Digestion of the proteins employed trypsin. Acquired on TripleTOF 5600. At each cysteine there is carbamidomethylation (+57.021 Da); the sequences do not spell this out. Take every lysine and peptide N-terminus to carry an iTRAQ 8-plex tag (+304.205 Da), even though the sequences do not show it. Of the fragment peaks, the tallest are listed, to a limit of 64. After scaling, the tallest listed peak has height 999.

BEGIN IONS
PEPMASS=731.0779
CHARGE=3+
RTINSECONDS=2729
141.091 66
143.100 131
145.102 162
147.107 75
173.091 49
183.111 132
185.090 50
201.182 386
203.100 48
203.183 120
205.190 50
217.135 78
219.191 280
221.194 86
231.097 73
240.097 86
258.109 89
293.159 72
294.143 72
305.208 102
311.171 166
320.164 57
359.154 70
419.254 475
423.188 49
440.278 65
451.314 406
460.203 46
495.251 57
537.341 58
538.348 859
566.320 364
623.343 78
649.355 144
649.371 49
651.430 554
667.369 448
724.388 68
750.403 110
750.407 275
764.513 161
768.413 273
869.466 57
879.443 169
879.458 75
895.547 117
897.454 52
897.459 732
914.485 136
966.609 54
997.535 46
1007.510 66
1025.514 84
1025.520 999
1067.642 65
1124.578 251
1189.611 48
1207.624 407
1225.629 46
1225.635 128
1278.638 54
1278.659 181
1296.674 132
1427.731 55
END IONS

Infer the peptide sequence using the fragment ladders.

A neutral mass of 2190.212 Da follows from the precursor at m/z 731.0779 with charge 3+.

y series (read from the C-terminus; start 19.018, water plus a proton):
y1 451.314: +432.296 = K(+304.21)
y2 538.348: +87.034 = S
y3 651.430: +113.082 = L/I
y4 764.513: +113.083 = L/I
y5 895.547: +131.034 = M
y7 1067.642: +172.095 = a gap (could be A + T, in either order)
How far from the last y ion to MH+? 1123.58 = residues not identified by this step

With a proton (1.007) as the starting point, the b ladder from the N-terminus reads:
b1 419.254: +418.247 = N with the terminal +304.21
b2 566.320: +147.066 = F
b3 667.369: +101.049 = T
b4 768.413: +101.044 = T
b5 897.459: +129.046 = E
b6 1025.520: +128.061 = Q
b7 1124.578: +99.058 = V
b8 1225.635: +101.057 = T
b9 1296.674: +71.039 = A
b10 1427.731: +131.057 = M

The matched peptide reads NFTTEQVTAMLLSK and has a calculated mass of 2190.218 Da. The ladders do not distinguish L from I.

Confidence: 99%
Explained peaks: 1025.520 (b6) | 538.348 (y2) | 897.459 (b5) | 651.430 (y3) | 419.254 (b1) | 667.369 (b3) | 1207.624 (b8-H2O) | 451.314 (y1) | 566.320 (b2) | 750.407 (b4-H2O) | 768.413 (b4) | 1124.578 (b7) | 1278.659 (b9-H2O) | 764.513 (y4) | 649.355 (b3-H2O) | 1296.674 (b9) | 1225.635 (b8) | 895.547 (y5) | 258.109 (int(EQ)) | 240.097 (int(EQ-H2O)) | 879.458 (b5-H2O) | 231.097 (int(TE)) | 359.154 (int(TEQ)) | 1007.510 (b6-H2O) | 1067.642 (y7) | 869.466 (a5) | 1427.731 (b10) | 966.609 (y6) | 185.090 (int(TT-H2O)) | 173.091 (int(TA)) | 203.100 (int(TT)) | 460.203 (int(TTEQ))